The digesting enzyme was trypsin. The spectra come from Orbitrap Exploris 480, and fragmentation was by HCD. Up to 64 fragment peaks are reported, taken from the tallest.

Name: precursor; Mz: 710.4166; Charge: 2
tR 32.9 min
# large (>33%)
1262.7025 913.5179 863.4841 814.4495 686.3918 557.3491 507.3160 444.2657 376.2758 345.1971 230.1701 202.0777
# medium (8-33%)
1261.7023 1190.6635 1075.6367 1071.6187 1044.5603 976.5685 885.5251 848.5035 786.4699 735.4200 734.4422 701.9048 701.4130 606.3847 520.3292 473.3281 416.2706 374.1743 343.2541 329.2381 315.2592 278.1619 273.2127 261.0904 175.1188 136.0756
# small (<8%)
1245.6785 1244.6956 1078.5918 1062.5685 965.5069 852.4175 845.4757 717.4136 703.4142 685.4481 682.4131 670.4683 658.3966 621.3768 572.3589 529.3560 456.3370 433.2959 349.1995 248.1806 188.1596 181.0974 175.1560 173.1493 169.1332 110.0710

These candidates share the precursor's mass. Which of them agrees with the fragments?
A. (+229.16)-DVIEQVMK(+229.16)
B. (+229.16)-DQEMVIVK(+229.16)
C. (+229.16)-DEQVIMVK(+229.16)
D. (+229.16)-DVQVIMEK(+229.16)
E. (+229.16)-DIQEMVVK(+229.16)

A - (+229.16)-DVIEQVMK(+229.16). Number of matched b and y ions: 14 for A, 4 for B, 6 for C, 7 for D and 4 for E.

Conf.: very strong, 99%
Annotated peaks: 230.1701 intact tag, 345.1971 b(1), 376.2758 y(1), 416.2706 a(2), 444.2657 b(2), 507.3160 y(2), 529.3560 a(3), 557.3491 b(3), 606.3847 y(3), 658.3966 a(4), 686.3918 b(4), 701.4130 precursor-H2O²⁺, 701.9048 precursor-NH3²⁺, 717.4136 y(4)-NH3, 734.4422 y(4), 814.4495 b(5), 845.4757 y(5)-H2O, 863.4841 y(5), 885.5251 a(6), 913.5179 b(6), 976.5685 y(6), 1044.5603 b(7), 1075.6367 y(7)